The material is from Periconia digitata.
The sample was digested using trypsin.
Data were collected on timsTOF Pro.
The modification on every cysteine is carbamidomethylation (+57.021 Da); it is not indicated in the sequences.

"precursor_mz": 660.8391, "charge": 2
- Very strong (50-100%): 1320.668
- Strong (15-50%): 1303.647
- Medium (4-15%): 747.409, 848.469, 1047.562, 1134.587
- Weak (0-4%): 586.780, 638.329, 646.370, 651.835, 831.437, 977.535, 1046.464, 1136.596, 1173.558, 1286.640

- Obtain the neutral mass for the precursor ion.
  The expression (m/z − 1.00728) × 2 evaluates to 1319.664 Da.

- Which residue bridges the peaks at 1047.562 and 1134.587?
  A residue mass of 87.032, that of serine (S), matches the observed gap of 87.025.

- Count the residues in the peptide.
  Residue count: 11.

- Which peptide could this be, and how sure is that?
  WSAQTTEELKK (prob. 0.99)

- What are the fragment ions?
  646.37: y5 | 747.41: y6 | 848.47: y7 | 1047.56: y9 | 1134.59: y10 | 1046.46: b9 | 831.44: y7-NH3 | 651.84: prec-H2O++ | 1320.67: prec